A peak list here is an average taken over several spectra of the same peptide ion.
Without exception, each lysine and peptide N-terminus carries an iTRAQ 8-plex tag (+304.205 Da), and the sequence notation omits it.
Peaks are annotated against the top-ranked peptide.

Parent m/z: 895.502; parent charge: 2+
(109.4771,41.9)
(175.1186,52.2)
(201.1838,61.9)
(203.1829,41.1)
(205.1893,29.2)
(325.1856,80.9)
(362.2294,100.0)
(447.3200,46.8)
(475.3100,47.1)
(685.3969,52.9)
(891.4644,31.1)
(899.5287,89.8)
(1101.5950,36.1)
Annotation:
175.1186,y1
685.3969,y6
899.5287,y8
1101.5950,y10
362.2294,b1
475.3100,b2
891.4644,b6
447.3200,a2
325.1856,int PLN
Proposed sequence: GLVDSDTLPLNVSR - 0.90
Modified residues: only the fixed ones; Molecular formula: C70[13C]7H132N21[15N]O26; Calculated mass: 1788.9888 Da; Intensity explained: 76%; From protein: Endoplasmin homolog (HSP90-7, Q9STX5); Location: 442-455; Stretches of unproven order: V3-D4, S5-D6, T7-L8, P9-S13

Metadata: Organism(s): Arabidopsis thaliana. Fragmentation was carried out by HCD.